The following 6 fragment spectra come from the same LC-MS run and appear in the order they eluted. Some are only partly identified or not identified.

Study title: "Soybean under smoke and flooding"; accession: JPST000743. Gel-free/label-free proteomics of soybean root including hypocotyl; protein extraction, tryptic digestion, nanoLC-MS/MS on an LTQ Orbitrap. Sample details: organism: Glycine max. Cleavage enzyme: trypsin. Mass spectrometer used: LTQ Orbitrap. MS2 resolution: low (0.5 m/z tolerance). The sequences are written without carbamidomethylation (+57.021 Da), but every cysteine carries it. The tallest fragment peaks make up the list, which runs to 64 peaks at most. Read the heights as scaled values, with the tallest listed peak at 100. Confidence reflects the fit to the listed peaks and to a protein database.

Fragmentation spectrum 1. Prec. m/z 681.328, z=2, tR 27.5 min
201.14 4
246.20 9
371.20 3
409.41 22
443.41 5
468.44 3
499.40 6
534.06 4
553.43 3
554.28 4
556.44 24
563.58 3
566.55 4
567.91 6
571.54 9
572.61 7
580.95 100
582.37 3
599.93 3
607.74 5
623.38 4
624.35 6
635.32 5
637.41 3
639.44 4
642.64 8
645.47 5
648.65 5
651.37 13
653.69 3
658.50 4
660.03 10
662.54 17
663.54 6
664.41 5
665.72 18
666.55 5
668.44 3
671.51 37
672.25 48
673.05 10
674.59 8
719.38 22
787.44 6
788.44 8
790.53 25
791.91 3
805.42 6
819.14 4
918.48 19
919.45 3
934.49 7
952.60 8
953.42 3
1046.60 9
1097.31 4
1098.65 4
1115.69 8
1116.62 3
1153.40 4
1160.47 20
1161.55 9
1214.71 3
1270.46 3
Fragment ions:
- 201.14: b2
- 246.20: y2
- 409.41: y3
- 443.41: b4
- 553.43: b5-18
- 554.28: b5-17
- 556.44: y4
- 571.54: b5
- 580.95: y9^2+
- 624.35: b6-18
- 642.64: b6
- 672.25: precursor-18^2+
- 719.38: y5
- 787.44: b7-18
- 788.44: b7-17
- 790.53: y6
- 805.42: b7
- 918.48: y7
- 919.45: y7 isotope
- 934.49: b8-18
- 952.60: b8
- 953.42: b8 isotope
- 1046.60: y8
- 1098.65: b9-17
- 1115.69: b9
- 1116.62: b9 isotope
- 1160.47: y9
- 1161.55: y9 isotope
Best hit: TVNQQAYFYAR at M+1
Confidence: 0.90
Explained intensity: 63%; Cleavages seen: 8 of 10; Residues whose order the peaks leave open: T1-V2, A10-R11

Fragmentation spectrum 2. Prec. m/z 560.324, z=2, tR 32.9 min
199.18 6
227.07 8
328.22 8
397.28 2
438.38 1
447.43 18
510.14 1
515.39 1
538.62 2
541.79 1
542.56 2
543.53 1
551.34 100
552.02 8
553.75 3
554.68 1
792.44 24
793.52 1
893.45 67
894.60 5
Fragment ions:
- 199.18: a2
- 227.07: b2
- 328.22: b3
- 447.43: y8^2+
- 551.34: precursor-18^2+
- 792.44: y7
- 893.45: y8
- 894.60: y8 isotope
Best hit: LITPNALSYK
Confidence: 0.80

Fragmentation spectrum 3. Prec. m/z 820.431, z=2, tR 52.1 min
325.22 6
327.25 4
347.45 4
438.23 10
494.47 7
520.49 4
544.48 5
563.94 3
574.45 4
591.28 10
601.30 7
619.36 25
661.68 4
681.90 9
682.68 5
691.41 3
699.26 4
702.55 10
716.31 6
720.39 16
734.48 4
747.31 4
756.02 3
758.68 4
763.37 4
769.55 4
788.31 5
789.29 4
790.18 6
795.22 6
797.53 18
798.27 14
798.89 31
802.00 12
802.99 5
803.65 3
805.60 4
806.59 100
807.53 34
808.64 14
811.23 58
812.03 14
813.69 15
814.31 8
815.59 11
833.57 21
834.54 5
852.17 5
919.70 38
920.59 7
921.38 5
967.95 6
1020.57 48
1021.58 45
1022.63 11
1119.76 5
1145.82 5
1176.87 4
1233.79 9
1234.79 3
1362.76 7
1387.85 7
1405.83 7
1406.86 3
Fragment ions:
- 347.45: y3
- 494.47: y4
- 520.49: b5
- 591.28: a6 or y5-17
- 601.30: b6-18
- 619.36: b6
- 681.90: y13^2+
- 691.41: y6-18
- 702.55: b7-18
- 720.39: b7
- 805.60: a8
- 806.59: y7
- 807.53: y7 isotope
- 811.23: precursor-18^2+
- 815.59: b8-18
- 833.57: b8
- 834.54: b8 isotope
- 919.70: y8
- 920.59: y8 isotope
- 1020.57: y9
- 1119.76: y10
- 1145.82: b11
- 1176.87: y11
- 1233.79: y12
- 1234.79: y12 isotope
- 1362.76: y13
- 1387.85: b13-18
- 1405.83: b13
- 1406.86: b13 isotope
Best hit: LYEGGVTLPTNFLSK at M+1
Confidence: 0.90
Explained intensity: 61%; Cleavages seen: 10 of 14; Residues whose order the peaks leave open: L1-Y2, P9-N11, S14-K15

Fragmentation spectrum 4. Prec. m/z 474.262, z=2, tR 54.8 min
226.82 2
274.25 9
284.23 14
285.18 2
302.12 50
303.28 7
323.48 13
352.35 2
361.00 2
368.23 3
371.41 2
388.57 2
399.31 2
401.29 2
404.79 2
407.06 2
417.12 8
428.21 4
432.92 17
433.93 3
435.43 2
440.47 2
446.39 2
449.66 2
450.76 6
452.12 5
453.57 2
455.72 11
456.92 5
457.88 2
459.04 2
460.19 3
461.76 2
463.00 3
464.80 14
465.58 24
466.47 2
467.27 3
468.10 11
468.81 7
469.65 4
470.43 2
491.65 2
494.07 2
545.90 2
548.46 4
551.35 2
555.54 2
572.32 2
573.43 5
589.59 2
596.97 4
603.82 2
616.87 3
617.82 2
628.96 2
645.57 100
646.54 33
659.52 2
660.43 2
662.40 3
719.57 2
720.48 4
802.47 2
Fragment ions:
- 274.25: a2
- 284.23: b2-18
- 302.12: b2
- 323.48: y5^2+
- 401.29: y3
- 464.80: precursor-18^2+
- 548.46: y4
- 645.57: y5
- 646.54: y5 isotope
- 659.52: b5
Best hit: DWPFILR at M+1
Confidence: 0.75

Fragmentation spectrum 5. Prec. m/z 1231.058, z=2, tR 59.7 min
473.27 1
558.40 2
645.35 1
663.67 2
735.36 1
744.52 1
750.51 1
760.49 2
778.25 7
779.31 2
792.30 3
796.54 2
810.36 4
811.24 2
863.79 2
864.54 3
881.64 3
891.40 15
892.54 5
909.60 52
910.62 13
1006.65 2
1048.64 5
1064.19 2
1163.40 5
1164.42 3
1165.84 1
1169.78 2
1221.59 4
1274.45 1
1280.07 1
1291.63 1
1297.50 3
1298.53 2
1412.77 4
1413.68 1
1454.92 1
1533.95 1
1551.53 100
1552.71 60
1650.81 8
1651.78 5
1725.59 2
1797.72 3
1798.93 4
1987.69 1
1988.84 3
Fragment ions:
- 473.27: y3
- 735.36: y5
- 792.30: b7-18
- 810.36: b7
- 811.24: b7 isotope
- 881.64: a8
- 891.40: b8-18
- 892.54: b8-18 isotope
- 909.60: b8
- 910.62: b8 isotope
- 1048.64: y8
- 1163.40: y9
- 1164.42: y9 isotope
- 1221.59: precursor-18^2+
- 1297.50: b11
- 1298.53: b11 isotope
- 1412.77: b12
- 1413.68: b12 isotope
- 1551.53: y12
- 1552.71: y12 isotope
- 1650.81: y13
- 1651.78: y13 isotope
- 1797.72: y14
Best hit: GYISELFVPYQDPTDDFYYK at M+1
Confidence: 0.45
Other contenders: GYISELFVPYQ(deam)DPTDDFYYK - 0.40
Deamidation and a 13C precursor both add about 1 Da.

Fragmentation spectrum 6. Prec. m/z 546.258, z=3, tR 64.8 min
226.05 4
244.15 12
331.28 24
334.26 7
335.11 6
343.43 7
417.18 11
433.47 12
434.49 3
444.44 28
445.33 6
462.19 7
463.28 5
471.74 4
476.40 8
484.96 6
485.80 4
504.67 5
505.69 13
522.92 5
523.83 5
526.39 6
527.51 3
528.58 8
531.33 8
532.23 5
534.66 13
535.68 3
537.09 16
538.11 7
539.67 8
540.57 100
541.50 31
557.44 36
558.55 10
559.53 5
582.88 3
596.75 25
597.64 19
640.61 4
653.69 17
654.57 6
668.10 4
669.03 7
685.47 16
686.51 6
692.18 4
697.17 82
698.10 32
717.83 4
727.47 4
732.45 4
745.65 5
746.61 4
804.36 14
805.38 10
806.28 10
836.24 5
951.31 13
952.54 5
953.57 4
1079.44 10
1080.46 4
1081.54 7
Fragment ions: -
Best hit: not identified